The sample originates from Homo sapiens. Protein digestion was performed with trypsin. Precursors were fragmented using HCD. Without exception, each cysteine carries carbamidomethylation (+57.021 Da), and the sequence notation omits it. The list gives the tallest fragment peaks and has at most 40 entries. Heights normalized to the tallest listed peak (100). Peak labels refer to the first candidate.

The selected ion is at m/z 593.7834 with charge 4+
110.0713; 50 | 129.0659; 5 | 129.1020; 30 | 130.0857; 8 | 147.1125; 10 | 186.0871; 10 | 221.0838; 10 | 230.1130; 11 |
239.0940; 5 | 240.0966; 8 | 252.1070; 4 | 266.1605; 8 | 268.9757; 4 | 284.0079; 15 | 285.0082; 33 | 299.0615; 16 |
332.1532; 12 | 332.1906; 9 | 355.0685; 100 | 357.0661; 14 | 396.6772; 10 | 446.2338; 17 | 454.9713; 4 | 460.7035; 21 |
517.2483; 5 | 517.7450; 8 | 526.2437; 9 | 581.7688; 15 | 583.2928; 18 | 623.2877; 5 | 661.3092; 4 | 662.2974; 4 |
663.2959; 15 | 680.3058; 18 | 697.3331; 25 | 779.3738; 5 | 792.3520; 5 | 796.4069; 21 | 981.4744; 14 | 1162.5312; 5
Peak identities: 110.07: imm(H); 129.10: y1-H2O; 130.09: y1-NH3; 147.11: y1; 186.09: internal-QG; 230.11: internal-TQ; 252.11: internal-NH; 266.16: b2; 332.15: b5++; 332.19: y3; 396.68: b6++; 446.23: y4; 460.70: b7++; 517.25: b8++; 526.24: b4; 581.77: b9++; 583.29: y5; 623.29: b10-H2O++; 661.31: y12-H2O++; 663.30: b5; 680.31: y6-NH3; 697.33: y6; 779.37: y7-NH3; 792.35: b6; 796.41: y7; 981.47: y9; 1162.53: b9
ID: HKMEHEQIETQGQVNHNGQK (0.99)
Modifications: none
Calculated mass: 2371.1087 Da
Precursor mass error: -1.8 ppm
Source protein: ADP-ribosylation factor-like protein 13B (ARL13B, Q3SXY8)
Protein positions: 291-310
Species: Homo sapiens
Neutral mass: 2371.104 Da
Order taken from the database: H1-K2, M3-E4, T10-Q11, G12-Q13, G18-Q19